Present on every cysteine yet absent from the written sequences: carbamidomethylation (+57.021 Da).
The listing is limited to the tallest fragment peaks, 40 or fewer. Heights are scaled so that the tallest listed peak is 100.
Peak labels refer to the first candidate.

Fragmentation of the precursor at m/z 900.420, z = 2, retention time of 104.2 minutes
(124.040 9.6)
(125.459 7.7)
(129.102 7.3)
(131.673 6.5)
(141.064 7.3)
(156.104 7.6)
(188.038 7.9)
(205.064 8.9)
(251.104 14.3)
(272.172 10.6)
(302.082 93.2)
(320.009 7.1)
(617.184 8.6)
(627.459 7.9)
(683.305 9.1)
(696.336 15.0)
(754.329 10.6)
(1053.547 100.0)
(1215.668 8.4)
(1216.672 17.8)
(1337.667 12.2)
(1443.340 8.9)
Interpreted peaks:
* 129.10 = y1-H2O
* 141.06 = b2-CH4SO
* 205.06 = b2
* 617.18 = b6-NH3
* 683.31 = b7-CH4SO
* 696.34 = y5
* 1053.55 = y8
* 1337.67 = y11
Rank 1: GM[Oxidation]EEGNLPFICLEFK
Conf.: fairly high
Modifications: oxidation on M2; Calculated mass: 1798.8270 Da; Explained intensity: 44%; Measured neutral mass: 1798.825 Da

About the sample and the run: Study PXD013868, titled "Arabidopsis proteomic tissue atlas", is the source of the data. The sample under study is from Arabidopsis thaliana. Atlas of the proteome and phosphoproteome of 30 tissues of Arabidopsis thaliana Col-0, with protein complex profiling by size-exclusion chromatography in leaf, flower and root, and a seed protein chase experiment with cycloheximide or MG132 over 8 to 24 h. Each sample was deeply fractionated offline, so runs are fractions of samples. Sample details: strain: Columbia-0; genotype: wild type. Cleavage enzyme: trypsin. Instrument: Q Exactive HF, HCD.